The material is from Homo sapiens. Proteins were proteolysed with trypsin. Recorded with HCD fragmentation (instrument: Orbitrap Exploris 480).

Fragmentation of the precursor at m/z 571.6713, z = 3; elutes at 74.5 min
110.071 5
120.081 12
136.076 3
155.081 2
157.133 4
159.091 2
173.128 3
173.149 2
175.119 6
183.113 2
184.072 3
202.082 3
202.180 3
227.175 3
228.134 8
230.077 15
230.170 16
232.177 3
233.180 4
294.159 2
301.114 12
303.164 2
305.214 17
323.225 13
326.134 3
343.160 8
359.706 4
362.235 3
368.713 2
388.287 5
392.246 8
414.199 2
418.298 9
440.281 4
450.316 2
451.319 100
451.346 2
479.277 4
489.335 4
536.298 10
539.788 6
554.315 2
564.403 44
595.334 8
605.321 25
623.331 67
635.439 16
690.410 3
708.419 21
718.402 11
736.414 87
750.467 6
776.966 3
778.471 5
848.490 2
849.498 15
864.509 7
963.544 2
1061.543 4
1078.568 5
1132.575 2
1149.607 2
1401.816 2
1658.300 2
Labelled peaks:
* 451.319 = y1
* 564.403 = y2
* 635.439 = y3
* 750.467 = y4
* 864.509 = y5
* 392.246 = b1
* 479.277 = b2
* 536.298 = b3
* 623.331 = b4
* 736.414 = b5
* 849.498 = b6
* 963.544 = b7
* 1078.568 = b8
* 1149.607 = b9
* 605.321 = b4-H2O
* 718.402 = b5-H2O
* 1061.543 = b8-NH3
* 1132.575 = b9-NH3
* 595.334 = a4
* 708.419 = a5
* 202.082 = int. NN(deam)-CO
* 227.175 = int. LL
* 228.134 = int. LN
* 230.077 = int. NN(deam)
* 301.114 = int. NN(deam)A
* 343.160 = int. LNN(deam)
* 414.199 = int. LNN(deam)A
* 305.214 = cleaved tag
Peptide: (tmtpro)-SSGSLLNN(deam)AIK(tmtpro) 99%
Modified residues: a TMTpro tag on the N-terminus, deamidation on N8 and a TMTpro tag on K11
Theoretical neutral mass: 1711.9965 Da
Matched intensity: 77%
Bonds covered: 10 of 10
Measured neutral mass: 1711.992 Da
Stretches of unproven order: none